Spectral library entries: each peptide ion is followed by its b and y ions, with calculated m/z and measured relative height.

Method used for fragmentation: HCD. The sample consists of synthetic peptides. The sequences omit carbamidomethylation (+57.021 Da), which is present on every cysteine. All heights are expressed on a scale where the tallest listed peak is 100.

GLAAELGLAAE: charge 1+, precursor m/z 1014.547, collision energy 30
1. 148.060:7.0% "y1+"
2. 171.113:16.0% "b2+"
3. 219.098:18.0% "y2+"
4. 242.150:68.0% "b3+"
5. 290.135:14.0% "y3+"
6. 313.187:77.0% "b4+"
7. 403.219:7.0% "y4+"
8. 442.230:100.0% "b5+"
9. 555.314:57.0% "b6+"
10. 573.324:18.0% "y6+"
11. 612.335:97.0% "b7+"
12. 702.367:3.0% "y7+"
13. 725.419:42.0% "b8+"
14. 796.456:28.0% "b9+"
15. 867.493:6.0% "b10+"

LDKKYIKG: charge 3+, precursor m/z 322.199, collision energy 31
1. 204.134:100.0% "y2+"
2. 229.118:14.0% "b2+"
3. 240.644:5.0% "y4++"
4. 317.218:28.0% "y3+"
5. 368.739:44.0% "y6++"
6. 426.253:60.0% "y7++"
7. 480.282:34.0% "y4+"
8. 485.308:5.0% "b4+"
9. 608.377:53.0% "y5+"
10. 648.372:23.0% "b5+"

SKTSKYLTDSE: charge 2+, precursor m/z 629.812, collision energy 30
1. 148.060:37.0% "y1+"
2. 216.134:100.0% "b2+"
3. 235.092:71.0% "y2+"
4. 317.182:24.0% "b3+"
5. 350.119:11.0% "y3+"
6. 404.214:6.0% "b4+"
7. 451.167:15.0% "y4+"
8. 455.256:4.0% "b8++"
9. 512.769:19.0% "b9++"
10. 532.309:14.0% "b5+"
11. 556.285:19.0% "b10++"
12. 564.251:8.0% "y5+"
13. 586.296:14.0% "y10++"
14. 695.372:22.0% "b6+"
15. 727.314:9.0% "y6+"
16. 808.456:24.0% "b7+"
17. 855.409:11.0% "y7+"
18. 909.504:20.0% "b8+"
19. 942.441:26.0% "y8+"
20. 1024.531:23.0% "b9+"
21. 1043.489:93.0% "y9+"
22. 1111.563:9.0% "b10+"

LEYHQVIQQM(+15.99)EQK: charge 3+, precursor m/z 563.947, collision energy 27
1. 147.113:16.0% "y1+"
2. 243.134:100.0% "b2+"
3. 275.171:5.0% "y2+"
4. 336.161:10.0% "b5++"
5. 340.158:2.0% "y5++"
6. 385.695:20.0% "b6++"
7. 404.187:4.0% "y6++"
8. 442.237:6.0% "b7++"
9. 460.729:4.0% "y7++"
10. 506.267:5.0% "b8++"
11. 543.256:4.0% "b4+"
12. 551.249:19.0% "y4+"
13. 570.296:3.0% "b9++"
14. 642.822:8.0% "y10++"
15. 643.814:1.0% "b10++"
16. 671.315:16.0% "b5+"
17. 679.308:34.0% "y5+"
18. 708.335:2.0% "b11++"
19. 724.354:33.0% "y11++"
20. 770.383:78.0% "b6+"
21. 788.875:22.0% "y12++"
22. 807.367:52.0% "y6+"
23. 920.451:14.0% "y7+"
24. 1019.519:2.0% "y8+"
25. 1147.578:3.0% "y9+"

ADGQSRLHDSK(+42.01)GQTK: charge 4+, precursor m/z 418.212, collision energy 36
1. 147.113:97.0% "y1+"
2. 187.071:77.0% "b2+"
3. 248.160:100.0% "y2+"
4. 433.241:97.0% "y4+"
5. 471.736:35.0% "y8++"
6. 495.259:8.0% "y13+++"
7. 533.601:9.0% "y14+++"
8. 603.346:37.0% "y5+"
9. 606.328:7.0% "y10++"
10. 615.284:8.0% "b6+"
11. 619.300:15.0% "b11++"
12. 649.844:68.0% "y11++"
13. 690.378:83.0% "y6+"
14. 805.405:85.0% "y7+"
15. 942.464:9.0% "y8+"

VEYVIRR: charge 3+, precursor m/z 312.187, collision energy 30
1. 175.119:53.0% "y1+"
2. 272.190:17.0% "y4++"
3. 353.722:80.0% "y5++"
4. 418.243:100.0% "y6++"
5. 444.304:14.0% "y3+"
6. 543.373:7.0% "y4+"

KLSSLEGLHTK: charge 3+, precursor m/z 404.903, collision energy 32
1. 147.113:10.0% "y1+"
2. 193.113:13.0% "y3++"
3. 242.186:9.0% "b2+"
4. 248.160:32.0% "y2+"
5. 249.655:4.0% "y4++"
6. 278.166:11.0% "y5++"
7. 329.218:9.0% "b3+"
8. 342.687:2.0% "y6++"
9. 385.219:60.0% "y3+"
10. 399.229:23.0% "y7++"
11. 416.250:43.0% "b4+"
12. 442.745:3.0% "y8++"
13. 486.261:4.0% "y9++"
14. 498.303:12.0% "y4+"
15. 529.334:32.0% "b5+"
16. 533.798:1.0% "b10++"
17. 542.803:2.0% "y10++"
18. 555.325:100.0% "y5+"
19. 684.367:65.0% "y6+"
20. 715.398:4.0% "b7+"
21. 797.452:16.0% "y7+"
22. 828.483:3.0% "b8+"
23. 884.484:12.0% "y8+"
24. 971.516:12.0% "y9+"

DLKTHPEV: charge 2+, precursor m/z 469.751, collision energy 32
1. 118.086:8.0% "y1+"
2. 229.118:35.0% "b2+"
3. 247.129:9.0% "y2+"
4. 344.182:100.0% "y3+"
5. 346.690:7.0% "b6++"
6. 355.695:19.0% "y6++"
7. 357.213:6.0% "b3+"
8. 411.211:34.0% "b7++"
9. 412.237:26.0% "y7++"
10. 458.261:7.0% "b4+"
11. 481.241:12.0% "y4+"
12. 582.288:20.0% "y5+"
13. 595.320:54.0% "b5+"
14. 692.373:10.0% "b6+"
15. 710.383:53.0% "y6+"